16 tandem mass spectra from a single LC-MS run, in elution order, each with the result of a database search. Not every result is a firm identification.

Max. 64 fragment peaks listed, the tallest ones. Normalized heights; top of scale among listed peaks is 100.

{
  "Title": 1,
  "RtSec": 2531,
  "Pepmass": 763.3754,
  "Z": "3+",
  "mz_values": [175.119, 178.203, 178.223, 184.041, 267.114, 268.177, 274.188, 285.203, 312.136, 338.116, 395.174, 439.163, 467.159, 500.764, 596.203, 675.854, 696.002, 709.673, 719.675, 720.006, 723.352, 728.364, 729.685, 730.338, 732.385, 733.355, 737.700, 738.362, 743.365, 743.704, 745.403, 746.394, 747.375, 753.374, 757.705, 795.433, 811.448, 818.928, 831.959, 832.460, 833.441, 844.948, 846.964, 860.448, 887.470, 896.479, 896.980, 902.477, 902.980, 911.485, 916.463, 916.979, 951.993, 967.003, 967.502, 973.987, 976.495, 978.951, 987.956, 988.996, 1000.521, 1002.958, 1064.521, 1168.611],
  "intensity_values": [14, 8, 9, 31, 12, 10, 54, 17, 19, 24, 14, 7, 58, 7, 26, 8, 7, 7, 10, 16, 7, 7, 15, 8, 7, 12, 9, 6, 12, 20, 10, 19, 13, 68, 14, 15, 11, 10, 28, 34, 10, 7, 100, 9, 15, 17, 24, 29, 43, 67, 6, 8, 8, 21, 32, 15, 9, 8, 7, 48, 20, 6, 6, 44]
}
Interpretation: KREEAPSLRPAPPPISGGGYR with an iron(III) ion in place of three protons (+52.911 Da); the site is not settled, low
Peaks accounted for:
* 175.119 = y1
* 268.177 = b2-17
* 285.203 = b2
* 439.163 = a3
* 467.159 = b3
* 500.764 = y10(2+)
* 596.203 = b4
* 757.705 = parent-17(3+)
* 811.448 = y16(2+)
* 846.964 = y17(2+)
* 902.477 = y18-18(2+)
* 902.980 = y18-17(2+)
* 911.485 = y18(2+)
* 1000.521 = y10
* 1168.611 = y12

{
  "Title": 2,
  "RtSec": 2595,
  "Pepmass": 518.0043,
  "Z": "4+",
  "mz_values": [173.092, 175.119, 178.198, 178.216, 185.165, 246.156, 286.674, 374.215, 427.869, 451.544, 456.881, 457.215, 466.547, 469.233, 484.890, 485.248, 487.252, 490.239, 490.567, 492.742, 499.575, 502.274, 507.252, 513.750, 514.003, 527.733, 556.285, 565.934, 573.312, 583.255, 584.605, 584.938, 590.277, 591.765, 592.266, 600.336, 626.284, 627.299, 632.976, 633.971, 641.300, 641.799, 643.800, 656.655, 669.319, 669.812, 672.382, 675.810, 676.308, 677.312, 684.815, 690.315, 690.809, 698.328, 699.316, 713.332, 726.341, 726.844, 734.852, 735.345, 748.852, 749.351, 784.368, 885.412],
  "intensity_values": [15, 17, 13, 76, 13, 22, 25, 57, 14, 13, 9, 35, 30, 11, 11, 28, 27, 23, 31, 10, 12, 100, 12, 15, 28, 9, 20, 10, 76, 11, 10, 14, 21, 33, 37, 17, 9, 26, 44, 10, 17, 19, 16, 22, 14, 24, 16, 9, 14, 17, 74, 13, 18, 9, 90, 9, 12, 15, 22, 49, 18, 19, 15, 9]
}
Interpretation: TAKDALTSVQESQVAQQAR + a calcium ion in place of two protons (+37.947 Da) (site open), fairly high
Peaks accounted for:
* 173.092 = b2
* 175.119 = y1
* 246.156 = y2
* 374.215 = y3
* 485.248 = y4-17
* 487.252 = b5
* 492.742 = y18(4+)
* 502.274 = y4
* 513.750 = parent-17(4+)
* 514.003 = parent-17(4+) isotope
* 527.733 = y9(2+)
* 556.285 = y5-17
* 573.312 = y5
* 583.255 = b11-17(2+)
* 591.765 = b11(2+)
* 592.266 = b11(2+) isotope
* 600.336 = b6
* 626.284 = b12-18(2+)
* 632.976 = y17(3+)
* 641.300 = y11(2+)
* 641.799 = y11(2+) isotope
* 656.655 = y18(3+)
* 672.382 = y6
* 675.810 = y12-18(2+)
* 676.308 = y12-18(2+) isotope
* 684.815 = y12(2+)
* 690.315 = b13-18(2+)
* 690.809 = b13-17(2+)
* 699.316 = b13(2+)
* 735.345 = y13(2+)
* 748.852 = b14(2+)
* 749.351 = b14(2+) isotope
* 784.368 = b15(2+)

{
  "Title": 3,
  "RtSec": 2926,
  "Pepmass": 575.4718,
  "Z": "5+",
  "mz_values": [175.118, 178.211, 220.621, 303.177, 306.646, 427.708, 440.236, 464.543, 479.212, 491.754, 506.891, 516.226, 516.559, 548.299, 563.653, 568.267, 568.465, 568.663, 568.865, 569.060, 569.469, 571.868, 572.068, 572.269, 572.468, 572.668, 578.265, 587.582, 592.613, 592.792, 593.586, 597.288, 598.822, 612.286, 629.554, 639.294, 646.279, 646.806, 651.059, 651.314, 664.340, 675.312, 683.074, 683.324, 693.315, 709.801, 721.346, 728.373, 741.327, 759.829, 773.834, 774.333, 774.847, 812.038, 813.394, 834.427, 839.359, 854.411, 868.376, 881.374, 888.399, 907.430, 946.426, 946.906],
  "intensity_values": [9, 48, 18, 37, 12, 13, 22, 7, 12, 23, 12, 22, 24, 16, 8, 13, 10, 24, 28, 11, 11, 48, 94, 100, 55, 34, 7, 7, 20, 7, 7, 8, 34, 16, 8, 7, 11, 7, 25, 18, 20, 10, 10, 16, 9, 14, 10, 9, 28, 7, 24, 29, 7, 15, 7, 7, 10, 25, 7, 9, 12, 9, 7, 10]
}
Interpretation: unidentified

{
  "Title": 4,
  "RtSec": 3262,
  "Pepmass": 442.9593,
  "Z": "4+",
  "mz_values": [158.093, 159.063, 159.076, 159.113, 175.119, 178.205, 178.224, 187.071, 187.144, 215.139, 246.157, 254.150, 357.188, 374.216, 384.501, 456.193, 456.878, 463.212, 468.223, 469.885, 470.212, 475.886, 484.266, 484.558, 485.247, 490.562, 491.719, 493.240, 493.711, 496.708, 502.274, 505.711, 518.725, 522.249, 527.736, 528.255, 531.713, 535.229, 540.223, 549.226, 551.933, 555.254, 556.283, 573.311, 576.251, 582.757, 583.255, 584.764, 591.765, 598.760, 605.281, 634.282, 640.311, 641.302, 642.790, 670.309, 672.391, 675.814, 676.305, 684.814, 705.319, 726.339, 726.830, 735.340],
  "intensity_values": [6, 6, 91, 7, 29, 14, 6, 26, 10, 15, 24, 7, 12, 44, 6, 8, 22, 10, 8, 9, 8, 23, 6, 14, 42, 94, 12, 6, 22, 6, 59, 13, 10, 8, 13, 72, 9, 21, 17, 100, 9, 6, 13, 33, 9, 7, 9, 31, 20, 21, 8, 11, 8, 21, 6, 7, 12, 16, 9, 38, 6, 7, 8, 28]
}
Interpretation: DALTSVQESQVAQQAR and a calcium ion in place of two protons (+37.947 Da), position not fixed by the fragments, fairly high
Peaks accounted for:
* 158.093 = y1-17
* 159.076 = a2
* 175.119 = y1
* 187.071 = b2
* 187.144 = int. LT-28
* 215.139 = int. LT
* 246.157 = y2
* 357.188 = y3-17
* 374.216 = y3
* 484.266 = y4-18
* 485.247 = y4-17
* 502.274 = y4
* 518.725 = y9-18(2+)
* 527.736 = y9(2+)
* 556.283 = y5-17
* 573.311 = y5
* 582.757 = y10-18(2+)
* 583.255 = y10-17(2+)
* 591.765 = y10(2+)
* 641.302 = y11(2+)
* 675.814 = y12-18(2+)
* 676.305 = y12-17(2+)
* 684.814 = y12(2+)
* 726.339 = y13-18(2+)
* 726.830 = y13-17(2+)
* 735.340 = y13(2+)

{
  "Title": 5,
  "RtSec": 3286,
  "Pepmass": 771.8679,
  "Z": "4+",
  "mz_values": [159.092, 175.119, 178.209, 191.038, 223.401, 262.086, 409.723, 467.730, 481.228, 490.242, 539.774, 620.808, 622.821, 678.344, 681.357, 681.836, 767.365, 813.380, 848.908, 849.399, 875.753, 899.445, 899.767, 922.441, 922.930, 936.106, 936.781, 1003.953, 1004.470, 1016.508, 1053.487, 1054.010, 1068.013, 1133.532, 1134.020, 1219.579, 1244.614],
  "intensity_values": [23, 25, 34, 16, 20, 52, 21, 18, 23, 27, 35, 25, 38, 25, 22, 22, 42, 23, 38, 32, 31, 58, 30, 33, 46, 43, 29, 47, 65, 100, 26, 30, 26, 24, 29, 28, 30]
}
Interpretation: KNRPANHC[Carbamidomethyl]VYFYGDEISFSC[Carbamidomethyl]HGIRR with an M+1 precursor, fairly high
Peaks accounted for:
* 175.119 = y1
* 409.723 = b7(2+)
* 481.228 = b8-17(2+)
* 620.808 = b10(2+)
* 767.365 = y13(2+)
* 848.908 = y14(2+)
* 922.441 = y15(2+)
* 1003.953 = y16(2+)
* 1053.487 = y17(2+)
* 1133.532 = y18(2+)

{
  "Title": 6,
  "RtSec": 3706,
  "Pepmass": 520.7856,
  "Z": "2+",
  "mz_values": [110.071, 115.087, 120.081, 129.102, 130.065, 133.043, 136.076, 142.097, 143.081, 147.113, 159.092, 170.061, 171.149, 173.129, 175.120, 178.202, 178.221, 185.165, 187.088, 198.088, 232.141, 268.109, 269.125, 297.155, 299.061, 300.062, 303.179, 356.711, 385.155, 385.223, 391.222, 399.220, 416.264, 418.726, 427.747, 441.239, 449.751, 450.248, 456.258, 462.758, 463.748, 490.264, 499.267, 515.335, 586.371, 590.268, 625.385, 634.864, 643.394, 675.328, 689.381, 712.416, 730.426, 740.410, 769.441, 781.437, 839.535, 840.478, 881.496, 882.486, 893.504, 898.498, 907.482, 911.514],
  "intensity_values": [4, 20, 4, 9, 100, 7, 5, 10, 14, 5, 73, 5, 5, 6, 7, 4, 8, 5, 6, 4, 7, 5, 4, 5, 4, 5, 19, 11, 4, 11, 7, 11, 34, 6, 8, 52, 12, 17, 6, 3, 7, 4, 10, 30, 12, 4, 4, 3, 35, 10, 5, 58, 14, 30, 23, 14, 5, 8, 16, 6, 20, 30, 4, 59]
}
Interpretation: AAWS[Dehydrated]GAVLAGR, fairly high
Peaks accounted for:
* 115.087 = a2
* 143.081 = b2
* 159.092 = imm(W)
* 175.120 = y1
* 198.088 = int. S[Dehydrated]GA
* 232.141 = y2
* 297.155 = int. S[Dehydrated]GAV
* 303.179 = y3
* 356.711 = y8(2+)
* 416.264 = y4
* 441.239 = y9-17(2+)
* 449.751 = y9(2+)
* 515.335 = y5
* 586.371 = y6
* 643.394 = y7
* 712.416 = y8
* 898.498 = y9

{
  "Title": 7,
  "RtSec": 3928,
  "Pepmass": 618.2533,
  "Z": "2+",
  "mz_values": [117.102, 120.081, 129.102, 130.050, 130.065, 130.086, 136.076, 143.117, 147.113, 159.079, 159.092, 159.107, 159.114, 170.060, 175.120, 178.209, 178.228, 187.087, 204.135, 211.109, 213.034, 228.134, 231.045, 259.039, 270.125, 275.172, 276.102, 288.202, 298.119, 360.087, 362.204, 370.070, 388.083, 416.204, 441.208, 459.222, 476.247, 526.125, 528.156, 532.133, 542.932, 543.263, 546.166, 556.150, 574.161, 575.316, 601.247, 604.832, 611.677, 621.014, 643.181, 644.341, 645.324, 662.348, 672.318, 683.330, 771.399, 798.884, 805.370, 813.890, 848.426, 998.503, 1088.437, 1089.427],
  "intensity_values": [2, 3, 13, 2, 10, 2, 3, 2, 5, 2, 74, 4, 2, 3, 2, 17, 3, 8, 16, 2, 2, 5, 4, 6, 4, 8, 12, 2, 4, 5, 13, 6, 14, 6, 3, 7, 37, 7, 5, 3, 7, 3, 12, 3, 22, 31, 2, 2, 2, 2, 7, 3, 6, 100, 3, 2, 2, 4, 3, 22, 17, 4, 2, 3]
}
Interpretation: C[Pyro-carbamidomethyl]DEWSVNSAGK, medium
Peaks accounted for:
* 129.102 = y1-18
* 130.086 = y1-17
* 147.113 = y1
* 159.092 = imm(W)
* 204.135 = y2
* 231.045 = a2
* 259.039 = b2
* 275.172 = y3
* 360.087 = a3
* 362.204 = y4
* 370.070 = b3-18
* 388.083 = b3
* 416.204 = y8-17(2+)
* 459.222 = y5-17
* 476.247 = y5
* 546.166 = a4
* 556.150 = b4-18
* 574.161 = b4
* 575.316 = y6
* 643.181 = b5-18
* 644.341 = y7-18
* 645.324 = y7-17
* 662.348 = y7
* 848.426 = y8

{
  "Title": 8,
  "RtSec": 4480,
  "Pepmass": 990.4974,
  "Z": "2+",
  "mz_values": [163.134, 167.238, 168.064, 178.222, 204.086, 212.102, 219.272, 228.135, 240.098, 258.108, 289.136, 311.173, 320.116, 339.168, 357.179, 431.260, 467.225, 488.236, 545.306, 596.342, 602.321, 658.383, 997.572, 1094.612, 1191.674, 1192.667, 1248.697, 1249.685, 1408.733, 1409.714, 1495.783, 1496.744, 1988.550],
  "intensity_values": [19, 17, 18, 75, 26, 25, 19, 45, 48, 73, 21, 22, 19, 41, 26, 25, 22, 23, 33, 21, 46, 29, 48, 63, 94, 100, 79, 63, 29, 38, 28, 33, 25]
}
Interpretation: unidentified

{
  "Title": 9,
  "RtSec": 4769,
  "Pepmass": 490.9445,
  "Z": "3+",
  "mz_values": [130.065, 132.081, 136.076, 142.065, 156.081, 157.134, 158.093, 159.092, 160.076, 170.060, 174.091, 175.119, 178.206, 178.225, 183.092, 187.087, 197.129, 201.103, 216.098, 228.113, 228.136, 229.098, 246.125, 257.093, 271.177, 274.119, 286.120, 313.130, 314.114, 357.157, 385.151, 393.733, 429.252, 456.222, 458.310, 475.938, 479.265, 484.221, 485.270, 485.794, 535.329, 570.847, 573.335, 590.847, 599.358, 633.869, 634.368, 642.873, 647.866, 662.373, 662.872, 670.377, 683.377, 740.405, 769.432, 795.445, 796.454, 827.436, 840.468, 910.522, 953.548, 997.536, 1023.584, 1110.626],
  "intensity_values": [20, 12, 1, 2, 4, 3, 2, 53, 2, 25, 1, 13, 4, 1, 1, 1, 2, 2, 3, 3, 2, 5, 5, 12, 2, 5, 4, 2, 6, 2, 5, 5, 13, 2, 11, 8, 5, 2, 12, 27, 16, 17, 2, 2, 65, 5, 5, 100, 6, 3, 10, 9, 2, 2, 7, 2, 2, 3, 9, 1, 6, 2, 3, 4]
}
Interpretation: WSGAVLAGRDAVLR, high
Peaks accounted for:
* 158.093 = y1-17
* 159.092 = imm(W)
* 175.119 = y1
* 216.098 = int. SGA
* 228.136 = int. GAV
* 246.125 = a2
* 271.177 = y2-17
* 274.119 = b2
* 313.130 = b3-18
* 393.733 = y7(2+)
* 429.252 = y8(2+)
* 458.310 = y4
* 485.270 = parent-17(3+)
* 485.794 = y9(2+)
* 535.329 = y10(2+)
* 570.847 = y11(2+)
* 573.335 = y5
* 590.847 = y12-17(2+)
* 599.358 = y12(2+)
* 633.869 = y13-18(2+)
* 634.368 = y13-18(2+) isotope
* 642.873 = y13(2+)
* 769.432 = y7-17
* 840.468 = y8-17
* 953.548 = y9-17

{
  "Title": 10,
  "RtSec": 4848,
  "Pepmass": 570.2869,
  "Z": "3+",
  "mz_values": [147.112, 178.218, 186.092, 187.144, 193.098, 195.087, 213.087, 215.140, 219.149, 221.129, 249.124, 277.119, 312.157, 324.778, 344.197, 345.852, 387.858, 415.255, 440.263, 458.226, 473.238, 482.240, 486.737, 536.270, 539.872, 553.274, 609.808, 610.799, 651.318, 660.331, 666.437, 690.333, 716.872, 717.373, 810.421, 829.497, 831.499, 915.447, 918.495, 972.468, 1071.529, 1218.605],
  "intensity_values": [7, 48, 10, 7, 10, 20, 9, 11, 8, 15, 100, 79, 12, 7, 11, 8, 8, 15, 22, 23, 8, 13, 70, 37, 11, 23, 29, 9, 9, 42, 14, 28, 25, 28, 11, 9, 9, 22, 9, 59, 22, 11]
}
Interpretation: FELTFVGPQHAGSYR, high
Peaks accounted for:
* 187.144 = int. LT-28
* 215.140 = int. LT
* 249.124 = a2
* 277.119 = b2
* 458.226 = y8(2+)
* 473.238 = b4-18
* 482.240 = y4
* 486.737 = y9(2+)
* 536.270 = y10(2+)
* 553.274 = y5
* 609.808 = y11(2+)
* 660.331 = y12(2+)
* 690.333 = y6
* 716.872 = y13(2+)
* 717.373 = y13(2+) isotope
* 915.447 = y8
* 972.468 = y9
* 1071.529 = y10
* 1218.605 = y11

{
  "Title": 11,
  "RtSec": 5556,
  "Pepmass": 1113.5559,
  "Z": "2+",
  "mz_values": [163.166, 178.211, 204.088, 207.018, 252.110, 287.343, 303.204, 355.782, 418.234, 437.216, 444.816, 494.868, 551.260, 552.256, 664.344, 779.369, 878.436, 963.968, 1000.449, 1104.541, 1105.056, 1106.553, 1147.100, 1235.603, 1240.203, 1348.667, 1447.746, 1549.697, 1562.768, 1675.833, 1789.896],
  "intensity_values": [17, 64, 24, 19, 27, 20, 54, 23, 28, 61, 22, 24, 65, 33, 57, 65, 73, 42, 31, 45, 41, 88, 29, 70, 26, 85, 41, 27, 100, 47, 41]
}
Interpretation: LGEHNIEVLEGN[Deamidated]EQFINAAK, low; or LGEHNIEVLEGNEQFIN[Deamidated]AAK, very low
Peaks accounted for (top candidate):
* 437.216 = b4
* 551.260 = b5
* 664.344 = b6
* 963.968 = y17(2+)
* 1104.541 = parent-18(2+)
* 1105.056 = parent-17(2+)
* 1562.768 = y14
* 1675.833 = y15
* 1789.896 = y16

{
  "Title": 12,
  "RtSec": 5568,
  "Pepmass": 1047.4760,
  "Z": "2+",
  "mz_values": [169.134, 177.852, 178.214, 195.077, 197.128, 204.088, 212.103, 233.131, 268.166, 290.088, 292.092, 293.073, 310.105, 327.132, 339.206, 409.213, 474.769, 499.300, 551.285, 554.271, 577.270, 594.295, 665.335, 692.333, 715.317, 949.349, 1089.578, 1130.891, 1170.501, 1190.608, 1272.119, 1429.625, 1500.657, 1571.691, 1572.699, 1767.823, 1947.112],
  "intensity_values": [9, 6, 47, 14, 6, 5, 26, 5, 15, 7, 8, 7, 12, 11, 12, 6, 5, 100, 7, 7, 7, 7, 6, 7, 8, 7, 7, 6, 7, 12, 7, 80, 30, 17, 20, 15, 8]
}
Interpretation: NPDPVAAPYC[Carbamidomethyl]YTMDPNVR[Methyl], very low
Peaks accounted for:
* 169.134 = int. PV-28
* 195.077 = b2-17
* 197.128 = int. PV
* 212.103 = b2
* 268.166 = int. PVA
* 310.105 = b3-17
* 327.132 = b3
* 339.206 = int. PVAA
* 499.300 = y4
* 551.285 = int. PDPVAA
* 577.270 = b6-17
* 594.295 = b6
* 665.335 = b7
* 715.317 = y11(2+)
* 1429.625 = y11
* 1500.657 = y12
* 1571.691 = y13
* 1572.699 = y13 isotope
* 1767.823 = y15

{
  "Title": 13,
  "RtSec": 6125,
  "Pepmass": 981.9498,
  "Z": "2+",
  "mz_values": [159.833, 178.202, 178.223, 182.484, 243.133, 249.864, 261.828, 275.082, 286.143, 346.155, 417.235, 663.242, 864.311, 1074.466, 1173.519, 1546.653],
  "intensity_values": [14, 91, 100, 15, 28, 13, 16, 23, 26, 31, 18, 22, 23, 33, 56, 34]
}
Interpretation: DSC[Carbamidomethyl]KGDSGGPLVC[Carbamidomethyl]GGVLEGV, fairly high
Peaks accounted for:
* 275.082 = int. C[Carbamidomethyl]GG
* 286.143 = y3-18
* 346.155 = int. C[Carbamidomethyl]KG
* 417.235 = y4
* 663.242 = b6
* 864.311 = b9
* 1074.466 = b11
* 1173.519 = b12
* 1546.653 = b16

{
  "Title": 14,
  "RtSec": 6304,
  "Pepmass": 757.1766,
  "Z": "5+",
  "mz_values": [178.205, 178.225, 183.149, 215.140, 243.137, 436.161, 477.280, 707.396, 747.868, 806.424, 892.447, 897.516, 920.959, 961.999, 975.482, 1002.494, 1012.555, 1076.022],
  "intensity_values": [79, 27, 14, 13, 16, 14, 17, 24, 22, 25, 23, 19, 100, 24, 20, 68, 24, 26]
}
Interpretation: IEGSSKVPVDPATYGQFYGGDSYIILYNYRHGGR with an M+2 precursor, low
Peaks accounted for:
* 215.140 = a2
* 243.137 = b2
* 806.424 = y13(2+)
* 892.447 = y15(2+)
* 897.516 = b9
* 920.959 = y16(2+)
* 1002.494 = y17(2+)
* 1076.022 = y18(2+)

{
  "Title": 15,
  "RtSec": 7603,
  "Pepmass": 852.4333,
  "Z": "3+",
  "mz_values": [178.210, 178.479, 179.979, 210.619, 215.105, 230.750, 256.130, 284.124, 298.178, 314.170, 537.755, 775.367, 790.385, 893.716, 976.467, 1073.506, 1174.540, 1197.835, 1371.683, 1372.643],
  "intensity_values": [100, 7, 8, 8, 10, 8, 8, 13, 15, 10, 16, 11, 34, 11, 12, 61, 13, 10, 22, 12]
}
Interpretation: DVVMTQSPLSLPITPGQ[Deamidated]PASISC[Carbamidomethyl]R, fairly high
Peaks accounted for:
* 215.105 = b2
* 256.130 = int. TPG
* 284.124 = int. PGQ[Deamidated]
* 298.178 = int. SPL
* 314.170 = b3
* 790.385 = y7
* 976.467 = y9
* 1073.506 = y10
* 1174.540 = y11

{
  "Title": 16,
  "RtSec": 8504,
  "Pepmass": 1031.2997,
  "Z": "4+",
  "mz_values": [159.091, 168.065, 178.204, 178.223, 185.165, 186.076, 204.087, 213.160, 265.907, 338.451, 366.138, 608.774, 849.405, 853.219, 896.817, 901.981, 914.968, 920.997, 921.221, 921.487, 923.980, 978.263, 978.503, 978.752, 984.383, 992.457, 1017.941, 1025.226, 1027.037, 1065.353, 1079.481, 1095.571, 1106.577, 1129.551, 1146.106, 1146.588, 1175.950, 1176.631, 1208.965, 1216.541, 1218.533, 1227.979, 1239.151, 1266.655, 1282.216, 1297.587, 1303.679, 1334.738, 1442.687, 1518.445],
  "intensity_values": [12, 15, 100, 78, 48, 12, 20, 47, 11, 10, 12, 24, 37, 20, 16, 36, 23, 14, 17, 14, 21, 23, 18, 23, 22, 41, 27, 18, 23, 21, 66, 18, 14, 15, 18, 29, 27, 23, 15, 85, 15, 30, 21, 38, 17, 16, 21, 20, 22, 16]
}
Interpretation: VLLDGVQNPRPEDLVGKSLYVSVTVILHSGSDMVQAER with an M+1 precursor, low
Peaks accounted for:
* 185.165 = a2
* 213.160 = b2
* 608.774 = y11(2+)
* 896.817 = y25(3+)
* 914.968 = y17(2+)
* 992.457 = y9
* 1079.481 = y10
* 1216.541 = y11
* 1303.679 = y36(3+)

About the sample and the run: organism=Macaca mulatta. Experimental condition: material: depleted plasma; health: cortical injury of primary motor cortex; time: 14 days after injury (before second infusion). The peptides come from proteins digested with trypsin. The peptide ions were fragmented by HCD; the mass spectrometer was Orbitrap Fusion Lumos.